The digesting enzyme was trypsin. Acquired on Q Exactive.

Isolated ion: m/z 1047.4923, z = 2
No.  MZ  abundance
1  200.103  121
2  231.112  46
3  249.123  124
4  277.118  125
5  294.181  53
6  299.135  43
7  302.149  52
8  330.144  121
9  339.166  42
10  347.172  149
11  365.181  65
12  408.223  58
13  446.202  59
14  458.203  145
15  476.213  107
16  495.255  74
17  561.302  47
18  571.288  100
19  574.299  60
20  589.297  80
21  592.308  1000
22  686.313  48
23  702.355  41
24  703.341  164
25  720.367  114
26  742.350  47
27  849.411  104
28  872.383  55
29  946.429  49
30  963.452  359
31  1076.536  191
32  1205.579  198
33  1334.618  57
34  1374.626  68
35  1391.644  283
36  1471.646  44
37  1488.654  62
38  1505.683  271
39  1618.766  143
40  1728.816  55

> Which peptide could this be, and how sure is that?
1. EFAQLNGEEINEQPSNFK | very high, 99%

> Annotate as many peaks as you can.
| m/z | ion |
|---|---|
| 294.181 | y2 |
| 408.223 | y3 |
| 495.255 | y4 |
| 592.308 | y5 |
| 720.367 | y6 |
| 849.411 | y7 |
| 963.452 | y8 |
| 1076.536 | y9 |
| 1205.579 | y10 |
| 1334.618 | y11 |
| 1391.644 | y12 |
| 1505.683 | y13 |
| 1618.766 | y14 |
| 277.118 | b2 |
| 476.213 | b4 |
| 589.297 | b5 |
| 703.341 | b6 |
| 1374.626 | b12 |
| 574.299 | y5-H2O |
| 702.355 | y6-H2O |
| 946.429 | y8-NH3 |
| 1488.654 | y13-NH3 |
| 1728.816 | y15-H2O |
| 330.144 | b3-H2O |
| 458.203 | b4-H2O |
| 571.288 | b5-H2O |
| 686.313 | b6-NH3 |
| 742.350 | b7-H2O |
| 872.383 | b8-NH3 |
| 249.123 | a2 |
| 561.302 | a5 |
| 200.103 | internal AQ |
| 299.135 | internal PSN |
| 347.172 | internal FAQ |
| 446.202 | internal PSNF |